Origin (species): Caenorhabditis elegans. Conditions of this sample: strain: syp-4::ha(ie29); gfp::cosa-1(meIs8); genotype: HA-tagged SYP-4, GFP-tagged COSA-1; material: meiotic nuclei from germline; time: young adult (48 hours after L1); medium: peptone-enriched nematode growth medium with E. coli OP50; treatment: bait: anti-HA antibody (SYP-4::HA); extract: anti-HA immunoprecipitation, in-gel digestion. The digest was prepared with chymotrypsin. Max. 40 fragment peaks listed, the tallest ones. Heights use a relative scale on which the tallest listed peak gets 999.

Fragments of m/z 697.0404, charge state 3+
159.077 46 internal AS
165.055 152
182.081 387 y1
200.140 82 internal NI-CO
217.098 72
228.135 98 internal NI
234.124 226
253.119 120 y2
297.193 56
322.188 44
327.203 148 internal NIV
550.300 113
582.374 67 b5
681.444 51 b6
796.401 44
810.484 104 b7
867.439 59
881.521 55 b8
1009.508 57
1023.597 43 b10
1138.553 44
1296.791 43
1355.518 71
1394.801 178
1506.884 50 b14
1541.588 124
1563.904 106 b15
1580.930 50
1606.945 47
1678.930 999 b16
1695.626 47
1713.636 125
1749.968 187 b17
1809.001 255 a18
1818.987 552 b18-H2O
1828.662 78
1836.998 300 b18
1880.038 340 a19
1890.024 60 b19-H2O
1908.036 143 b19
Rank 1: VVRNIVEAAAVRDIGDASAY
How sure: near certain, 99%
Next best: nothing close
Modifications: none
Elemental formula: C90H149N27O30
Mass error: +1.4 ppm
Bond coverage: 11 of 19
Order taken from the database: V1-I5, V11-I14